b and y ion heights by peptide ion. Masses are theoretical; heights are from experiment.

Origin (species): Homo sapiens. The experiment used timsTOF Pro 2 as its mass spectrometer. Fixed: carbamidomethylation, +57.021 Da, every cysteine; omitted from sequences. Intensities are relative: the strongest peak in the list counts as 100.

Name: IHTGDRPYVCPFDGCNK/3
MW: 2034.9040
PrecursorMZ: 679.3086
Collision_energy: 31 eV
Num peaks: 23
261.156 54 y2
352.198 73 b3
421.186 45 y3
478.208 99 y4
520.270 100 b9^2
593.235 44 y5
600.285 71 b10^2
648.811 75 b11^2
678.789 35 y11^2
680.347 5 b6
740.303 49 y6
756.840 72 y12^2
808.370 62 b14^2
837.356 43 y7
842.864 83 y14^2
888.385 19 b15^2
893.388 61 y15^2
961.917 70 y16^2
997.387 44 y8
1039.532 31 b9
1096.455 32 y9
1199.563 24 b10
1356.571 31 y11

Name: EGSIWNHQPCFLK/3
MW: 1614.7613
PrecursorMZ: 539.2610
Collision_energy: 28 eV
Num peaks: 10
407.265 40 y3
465.237 79 y7^2
522.258 100 y8^2
615.298 76 y9^2
664.349 72 y5
715.356 76 y11^2
743.867 68 y12^2
792.407 49 y6
929.466 56 y7
1229.588 53 y9

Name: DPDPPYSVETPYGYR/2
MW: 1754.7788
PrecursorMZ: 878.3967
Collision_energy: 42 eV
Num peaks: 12
213.087 94 b2
395.204 52 y3
425.167 16 b4
522.219 100 b5
655.320 48 y5
685.283 83 b6
756.367 77 y6
885.410 46 y7
984.479 69 y8
1071.510 80 y9
1331.627 40 y11
1428.679 58 y12

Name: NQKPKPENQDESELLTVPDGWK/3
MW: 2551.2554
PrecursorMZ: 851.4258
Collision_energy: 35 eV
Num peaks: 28
371.204 51 b3
390.214 53 y3
458.250 85 y8^2
514.792 84 y9^2
532.778 67 b9^2
590.291 61 b10^2
596.352 44 b5
602.293 46 y5
654.813 62 b11^2
693.404 19 b6
698.329 43 b12^2
701.362 45 y6
762.850 71 b13^2
802.409 100 y7
819.392 47 b14^2
865.915 41 y15^2
875.934 34 b15^2
915.493 27 y8
926.458 58 b16^2
975.992 55 b17^2
978.963 64 y17^2
1024.518 51 b18^2
1028.578 49 y9
1091.537 57 y19^2
1110.543 4 b20^2
1155.584 42 y20^2
1244.652 35 y11
1308.618 71 b11